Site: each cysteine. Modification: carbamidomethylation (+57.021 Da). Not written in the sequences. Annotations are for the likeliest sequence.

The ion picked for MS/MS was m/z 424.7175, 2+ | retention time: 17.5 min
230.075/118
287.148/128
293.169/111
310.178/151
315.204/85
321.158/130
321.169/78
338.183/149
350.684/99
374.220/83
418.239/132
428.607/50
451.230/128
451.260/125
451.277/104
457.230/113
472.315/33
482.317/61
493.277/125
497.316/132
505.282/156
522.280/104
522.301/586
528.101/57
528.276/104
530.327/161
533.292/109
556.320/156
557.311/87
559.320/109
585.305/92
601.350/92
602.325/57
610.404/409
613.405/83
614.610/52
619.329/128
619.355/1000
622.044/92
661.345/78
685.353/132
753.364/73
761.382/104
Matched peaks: 230.075 b2; 310.178 y5^2; 321.158 y2-NH3; 338.183 y2; 451.260 y3; 505.282 y4-NH3; 522.301 y4; 602.325 y5-NH3; 619.355 y5
Rank 1: DNPALYR [very likely, 95%]
Mods: none
Elemental formula: C37H57N11O12
Calculated mass: 847.4188 Da
Precursor mass error: +1.9 ppm
Explained intensity: 40%
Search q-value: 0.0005
Organism: Caulobacter vibrioides
Measured neutral mass: 847.420 Da
Residues the ladder does not order: D1-N2, Y6-R7

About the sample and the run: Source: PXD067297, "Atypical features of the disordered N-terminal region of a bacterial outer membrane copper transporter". The sample was sourced from Caulobacter vibrioides NA1000. Recorded for this sample: strain: NA1000; medium: PYE. Enzyme used for proteolysis: trypsin. MS used: timsTOF Pro.